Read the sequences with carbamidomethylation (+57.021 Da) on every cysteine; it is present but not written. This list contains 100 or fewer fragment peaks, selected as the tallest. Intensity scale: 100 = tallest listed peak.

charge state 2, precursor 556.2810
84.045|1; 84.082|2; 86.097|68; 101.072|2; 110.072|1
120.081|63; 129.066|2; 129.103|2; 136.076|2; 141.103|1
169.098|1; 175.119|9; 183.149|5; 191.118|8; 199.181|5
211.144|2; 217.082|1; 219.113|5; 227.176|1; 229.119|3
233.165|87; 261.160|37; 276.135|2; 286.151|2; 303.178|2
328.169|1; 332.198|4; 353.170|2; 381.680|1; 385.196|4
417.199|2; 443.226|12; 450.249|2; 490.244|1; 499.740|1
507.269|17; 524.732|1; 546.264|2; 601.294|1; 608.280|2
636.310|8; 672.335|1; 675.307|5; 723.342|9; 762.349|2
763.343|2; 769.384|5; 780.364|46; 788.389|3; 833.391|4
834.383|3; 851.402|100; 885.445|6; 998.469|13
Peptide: LFAGSEGFQR (high)
Modifications: none | Theoretical neutral mass: 1110.5458 Da | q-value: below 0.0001 | Taxon: Photorhabdus laumondii | Observed mass: 1110.547 Da
What each peak is:
ion	m/z
y8	851.402
a2	233.165
immonium L/I	86.097
immonium F	120.081
y7	780.364
b2	261.160
y4	507.269
y9	998.469
y6	723.342
y1	175.119
y5	636.310
int(FA-CO)	191.118
int(FA)	219.113
y8-H2O	833.391
b3	332.198
y8-NH3	834.383
y2-NH3	286.151
y2	303.178
int(FQ)	276.135
y3	450.249
immonium Q	101.072
y7-NH3	763.343
y8-H2O²⁺	417.199
y6-H2O²⁺	353.170
int(AG)	129.066
y7-H2O	762.349
y9²⁺	499.740
immonium E-H2O	84.045
y7-H2O²⁺	381.680
int(SE)	217.082
y4-NH3	490.244

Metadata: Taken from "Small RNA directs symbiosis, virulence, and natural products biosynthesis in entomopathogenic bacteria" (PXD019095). Sample from Photorhabdus laumondii. Proteins were cut into peptides with trypsin. Mass spectrometer: Q Exactive.